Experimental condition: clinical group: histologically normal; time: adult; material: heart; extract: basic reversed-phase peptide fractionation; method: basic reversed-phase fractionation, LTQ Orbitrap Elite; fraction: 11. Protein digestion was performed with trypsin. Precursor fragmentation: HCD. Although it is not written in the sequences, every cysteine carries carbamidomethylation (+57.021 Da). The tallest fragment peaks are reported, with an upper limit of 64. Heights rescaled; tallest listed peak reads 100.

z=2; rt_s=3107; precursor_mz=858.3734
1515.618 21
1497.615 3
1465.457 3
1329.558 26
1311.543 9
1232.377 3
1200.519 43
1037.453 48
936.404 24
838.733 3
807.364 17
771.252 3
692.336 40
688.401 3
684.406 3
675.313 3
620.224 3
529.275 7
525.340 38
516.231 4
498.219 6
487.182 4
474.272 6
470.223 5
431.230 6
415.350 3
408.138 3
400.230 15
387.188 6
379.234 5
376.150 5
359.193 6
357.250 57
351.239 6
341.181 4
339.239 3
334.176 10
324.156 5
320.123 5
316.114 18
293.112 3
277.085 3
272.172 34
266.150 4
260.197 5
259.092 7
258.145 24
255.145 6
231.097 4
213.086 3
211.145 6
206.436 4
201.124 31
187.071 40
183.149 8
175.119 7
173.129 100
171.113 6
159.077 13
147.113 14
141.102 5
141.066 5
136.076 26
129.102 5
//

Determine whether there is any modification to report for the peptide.
Negative.

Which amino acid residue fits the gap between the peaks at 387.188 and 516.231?
Delta = 129.043; match: glutamate (E) (residue mass 129.043).

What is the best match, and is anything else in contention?
SLGEEYTEDYEQPR (confidence 99%)

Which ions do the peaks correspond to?
ion	m/z
y1	175.119
y2	272.172
y3	400.230
y4	529.275
y5	692.336
y6	807.364
y7	936.404
y8	1037.453
y9	1200.519
y10	1329.558
y12	1515.618
b2	201.124
b3	258.145
b4	387.188
b5	516.231
y2-NH3	255.145
y5-NH3	675.313
y10-H2O	1311.543
y12-H2O	1497.615
b5-H2O	498.219
a2	173.129
a4	359.193
int(GE-CO)	159.077
int(LG)	171.113
int(GE)	187.071
int(TE-H2O)	213.086
int(TE)	231.097
int(EE)	259.092
int(EY)	293.112
int(GEE)	316.114
int(EDY)	408.138
imm Y	136.076

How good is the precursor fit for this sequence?
Referenced to the computed m/z of 858.3734, the error is 0.0 ppm.